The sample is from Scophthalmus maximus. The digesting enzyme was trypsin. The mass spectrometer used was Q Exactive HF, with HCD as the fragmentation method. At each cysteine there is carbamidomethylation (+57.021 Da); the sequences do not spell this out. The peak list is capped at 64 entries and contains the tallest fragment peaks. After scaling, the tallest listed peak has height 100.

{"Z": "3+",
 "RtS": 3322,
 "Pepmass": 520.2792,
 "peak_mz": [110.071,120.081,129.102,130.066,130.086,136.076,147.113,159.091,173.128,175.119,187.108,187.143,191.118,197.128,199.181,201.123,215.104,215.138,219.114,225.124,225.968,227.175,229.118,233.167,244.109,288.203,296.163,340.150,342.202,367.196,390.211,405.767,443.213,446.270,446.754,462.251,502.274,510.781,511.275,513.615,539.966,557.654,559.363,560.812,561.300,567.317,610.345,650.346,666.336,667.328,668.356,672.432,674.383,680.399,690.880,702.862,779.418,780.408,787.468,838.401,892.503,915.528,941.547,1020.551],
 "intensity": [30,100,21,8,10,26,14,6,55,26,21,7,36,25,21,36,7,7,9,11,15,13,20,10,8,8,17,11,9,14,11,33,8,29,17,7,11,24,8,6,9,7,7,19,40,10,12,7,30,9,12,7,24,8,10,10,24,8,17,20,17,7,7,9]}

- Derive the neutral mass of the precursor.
  The calculation (m/z − 1.00728) × 3 returns 1557.816 Da.

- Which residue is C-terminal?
  Residue: lysine (K).

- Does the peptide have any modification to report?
  Yep: cyclisation to pyroglutamate on the N-terminus.

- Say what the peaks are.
  y1 (147.113); y6 (666.336); y7 (779.418); y7++ (390.211); y8 (892.503); y8++ (446.754); y10++ (560.812); y11++ (610.345); b2 (225.124); b3 (340.150); b6 (667.328); b7 (780.408); y1-H2O (129.102); y1-NH3 (130.086); a2 (197.128); internal DIL (342.202); internal LDVD (443.213); immonium H (110.071)

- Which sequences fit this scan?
  [-17.0265]-QLDVDILISGHTHK (confidence 99%)

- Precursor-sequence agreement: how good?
  Calculated m/z 520.2790 implies an error of +0.4 ppm.